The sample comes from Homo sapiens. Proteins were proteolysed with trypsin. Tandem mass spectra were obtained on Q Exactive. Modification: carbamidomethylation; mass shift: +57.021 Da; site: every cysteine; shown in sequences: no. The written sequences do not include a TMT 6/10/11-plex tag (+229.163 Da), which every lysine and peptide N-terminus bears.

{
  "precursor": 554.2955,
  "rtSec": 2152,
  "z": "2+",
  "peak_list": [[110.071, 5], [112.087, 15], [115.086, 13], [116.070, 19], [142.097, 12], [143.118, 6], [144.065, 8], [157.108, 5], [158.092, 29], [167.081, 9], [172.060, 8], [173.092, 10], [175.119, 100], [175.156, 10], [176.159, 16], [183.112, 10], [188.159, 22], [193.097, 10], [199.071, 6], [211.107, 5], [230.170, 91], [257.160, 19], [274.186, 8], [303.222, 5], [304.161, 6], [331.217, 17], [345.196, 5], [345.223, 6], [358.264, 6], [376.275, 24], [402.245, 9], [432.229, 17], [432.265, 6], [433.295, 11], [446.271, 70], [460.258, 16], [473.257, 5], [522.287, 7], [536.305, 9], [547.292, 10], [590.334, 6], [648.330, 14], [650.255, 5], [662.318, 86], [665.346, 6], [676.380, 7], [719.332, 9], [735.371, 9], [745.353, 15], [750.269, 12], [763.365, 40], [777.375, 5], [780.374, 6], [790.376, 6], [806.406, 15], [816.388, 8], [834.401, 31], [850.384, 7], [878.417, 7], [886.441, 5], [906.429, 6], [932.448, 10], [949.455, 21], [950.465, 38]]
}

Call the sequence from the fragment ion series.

Precursor at m/z 554.2955 and 2+, hence neutral mass 1106.576 Da.

y series, read from the C-terminus, beginning at water plus a proton (19.018):
y1 175.119: +156.101 = R
y2 274.186: +99.067 = V
y3 345.223: +71.037 = A
y4 446.271: +101.048 = T
y6 648.330: +202.059 = a gap (could be A + M, or D + S, in either order)
y7 777.375: +129.045 = E
Gap between the last y ion and the whole peptide (MH+): 330.21 = T with the terminal +229.16

Reading from the N-terminal end, the b series starts at a proton (1.007):
b1 331.217: +330.210 = T with the terminal +229.16
b2 460.258: +129.041 = E
b3 547.292: +87.034 = S
b4 662.318: +115.026 = D
b5 763.365: +101.047 = T
b6 834.401: +71.036 = A
Delta (MH+ - H2O - last b): 255.17 = a gap (could be R + V, in either order)

The peptide assignment is TESDTAVR, for which the calculated mass is 1106.577 Da.

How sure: 99%
What each peak is: 112.09 = imm R-NH3, 157.11 = y1-H2O, 158.09 = y1-NH3, 173.09 = internal TA, 175.12 = y1, 230.17 = tag ion, 257.16 = y2-NH3, 274.19 = y2, 303.22 = a1, 331.22 = b1, 345.22 = y3, 432.27 = a2, 446.27 = y4, 460.26 = b2, 547.29 = b3, 648.33 = y6, 662.32 = b4, 735.37 = a5, 745.35 = b5-H2O, 763.37 = b5, 777.38 = y7, 806.41 = a6, 816.39 = b6-H2O, 834.40 = b6